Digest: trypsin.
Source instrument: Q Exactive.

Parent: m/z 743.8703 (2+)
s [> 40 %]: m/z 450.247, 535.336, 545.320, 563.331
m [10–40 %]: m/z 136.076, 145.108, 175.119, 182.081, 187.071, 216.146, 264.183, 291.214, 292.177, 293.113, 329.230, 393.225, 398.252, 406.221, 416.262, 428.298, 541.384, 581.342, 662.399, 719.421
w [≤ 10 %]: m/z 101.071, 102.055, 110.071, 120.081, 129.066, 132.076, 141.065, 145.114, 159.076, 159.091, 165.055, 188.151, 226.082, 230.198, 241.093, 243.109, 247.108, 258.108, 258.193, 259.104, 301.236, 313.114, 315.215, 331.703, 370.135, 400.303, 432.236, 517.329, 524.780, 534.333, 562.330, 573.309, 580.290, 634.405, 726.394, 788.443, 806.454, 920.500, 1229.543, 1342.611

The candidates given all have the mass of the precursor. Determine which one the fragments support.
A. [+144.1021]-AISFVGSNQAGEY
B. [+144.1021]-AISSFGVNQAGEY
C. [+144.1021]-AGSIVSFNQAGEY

Result: A, [+144.1021]-AISFVGSNQAGEY. Matching the b and y ions to the spectrum gives 9 for A, 6 for B and 4 for C.

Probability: 99%
Peak assignments:
563.331	b4
535.336	a4
545.320	b4-18
662.399	b5
145.108	cleaved tag
416.262	b3
398.252	b3-18
136.076	immonium Y
329.230	b2
719.421	b6
182.081	y1
293.113	y2-18
216.146	b1
187.071	internal GE
788.443	b7-18
806.454	b7
159.076	internal GE-28
102.055	immonium E
920.500	b8
120.081	immonium F
243.109	internal NQ
129.066	internal AG
258.108	internal AGE
101.071	immonium Q
301.236	a2
188.151	a1
241.093	internal GSN-18
259.104	internal GSN
634.405	a5